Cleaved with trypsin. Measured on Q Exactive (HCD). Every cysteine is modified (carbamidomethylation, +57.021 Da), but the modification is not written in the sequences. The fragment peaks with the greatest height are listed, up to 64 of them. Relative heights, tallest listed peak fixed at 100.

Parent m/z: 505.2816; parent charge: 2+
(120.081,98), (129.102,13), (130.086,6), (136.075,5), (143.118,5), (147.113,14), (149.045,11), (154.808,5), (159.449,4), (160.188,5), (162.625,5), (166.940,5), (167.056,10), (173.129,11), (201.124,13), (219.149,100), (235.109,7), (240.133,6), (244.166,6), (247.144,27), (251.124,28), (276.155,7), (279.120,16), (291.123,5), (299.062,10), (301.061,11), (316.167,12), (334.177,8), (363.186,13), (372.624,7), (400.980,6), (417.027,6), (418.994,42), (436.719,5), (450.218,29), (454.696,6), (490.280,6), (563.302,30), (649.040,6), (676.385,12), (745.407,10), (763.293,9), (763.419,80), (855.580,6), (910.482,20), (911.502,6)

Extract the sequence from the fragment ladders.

For precursor m/z 505.2816 and charge 2+: neutral mass 1008.549 Da.

With water plus a proton (19.018) as the starting point, the y ladder from the C-terminus reads:
y1 147.113: +128.095 = K
y2 276.155: +129.042 = E
y3 363.186: +87.031 = S
y4 450.218: +87.032 = S
y5 563.302: +113.084 = L/I
y6 676.385: +113.083 = L/I
y7 763.419: +87.034 = S
y8 910.482: +147.063 = F
From the last y ion to the whole peptide (MH+): 99.07 = V

b series | from N-terminus | start H+ (1.007):
b2 247.144: +246.137 = a gap that may be F + V (this step gives no order)
b3 334.177: +87.033 = S

So the match is VFSIISSEK, and its mass works out to 1008.549 Da. Telling L from I takes more than these masses.

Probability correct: 99%
Interpreted peaks: 120.081 imm F; 129.102 y1-H2O; 130.086 y1-NH3; 147.113 y1; 173.129 int. SI-CO; 201.124 int. SI; 219.149 a2; 235.109 int. FS; 247.144 b2; 276.155 y2; 316.167 b3-H2O; 334.177 b3; 363.186 y3; 450.218 y4; 563.302 y5; 676.385 y6; 745.407 y7-H2O; 763.419 y7; 910.482 y8